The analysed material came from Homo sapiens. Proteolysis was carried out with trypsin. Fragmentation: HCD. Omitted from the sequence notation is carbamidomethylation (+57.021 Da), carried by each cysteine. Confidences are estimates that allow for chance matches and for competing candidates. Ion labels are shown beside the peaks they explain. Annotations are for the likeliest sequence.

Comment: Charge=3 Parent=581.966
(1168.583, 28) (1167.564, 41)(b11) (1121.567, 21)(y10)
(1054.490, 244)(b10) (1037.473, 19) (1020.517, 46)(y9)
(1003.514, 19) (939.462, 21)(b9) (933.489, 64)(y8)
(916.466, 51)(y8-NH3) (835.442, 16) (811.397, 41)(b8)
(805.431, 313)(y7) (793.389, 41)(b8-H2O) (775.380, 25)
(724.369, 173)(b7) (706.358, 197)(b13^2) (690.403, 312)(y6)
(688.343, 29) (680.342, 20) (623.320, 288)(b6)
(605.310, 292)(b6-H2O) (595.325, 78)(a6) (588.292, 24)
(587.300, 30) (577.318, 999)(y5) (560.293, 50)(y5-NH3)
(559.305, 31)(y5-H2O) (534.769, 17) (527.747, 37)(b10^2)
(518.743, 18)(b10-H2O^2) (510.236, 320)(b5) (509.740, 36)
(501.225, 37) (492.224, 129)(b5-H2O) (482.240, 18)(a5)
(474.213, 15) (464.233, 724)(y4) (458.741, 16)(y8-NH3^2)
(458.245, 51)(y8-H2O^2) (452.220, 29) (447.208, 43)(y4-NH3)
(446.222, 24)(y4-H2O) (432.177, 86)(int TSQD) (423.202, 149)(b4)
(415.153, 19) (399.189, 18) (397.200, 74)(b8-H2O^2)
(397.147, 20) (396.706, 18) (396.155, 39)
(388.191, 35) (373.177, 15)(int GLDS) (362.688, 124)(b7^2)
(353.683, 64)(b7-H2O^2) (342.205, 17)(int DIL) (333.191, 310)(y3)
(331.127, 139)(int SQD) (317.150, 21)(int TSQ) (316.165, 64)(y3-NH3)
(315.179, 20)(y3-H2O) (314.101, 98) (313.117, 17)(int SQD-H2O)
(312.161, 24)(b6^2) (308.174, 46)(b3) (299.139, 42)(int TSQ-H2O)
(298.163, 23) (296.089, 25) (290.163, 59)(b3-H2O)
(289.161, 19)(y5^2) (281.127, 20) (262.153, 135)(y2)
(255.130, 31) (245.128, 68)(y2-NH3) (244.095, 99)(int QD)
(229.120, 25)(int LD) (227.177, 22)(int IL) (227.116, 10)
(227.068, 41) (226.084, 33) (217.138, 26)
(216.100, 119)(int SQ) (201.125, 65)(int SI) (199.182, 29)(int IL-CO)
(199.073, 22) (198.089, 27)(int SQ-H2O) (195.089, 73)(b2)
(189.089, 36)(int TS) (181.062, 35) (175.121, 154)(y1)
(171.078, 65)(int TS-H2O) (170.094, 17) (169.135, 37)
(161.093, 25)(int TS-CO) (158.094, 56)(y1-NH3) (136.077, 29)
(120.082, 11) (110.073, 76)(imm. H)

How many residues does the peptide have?
Its length is 16 residues.

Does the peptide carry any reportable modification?
The answer is no.

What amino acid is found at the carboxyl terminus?
The residue is arginine (R).

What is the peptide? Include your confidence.
HGLDSITSQDILMASR
Conf.: 0.99
Alternatives: n/a

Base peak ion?
The annotation at m/z 577.318 is y5, which stands for the last 5 residues (LMASR), charge 1+.

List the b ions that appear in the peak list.
b2, b3, b4, b5, b6, b7, b8, b9, b10, b11 and b13.

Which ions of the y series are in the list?
y1, y2, y3, y4, y5, y6, y7, y8, y9 and y10.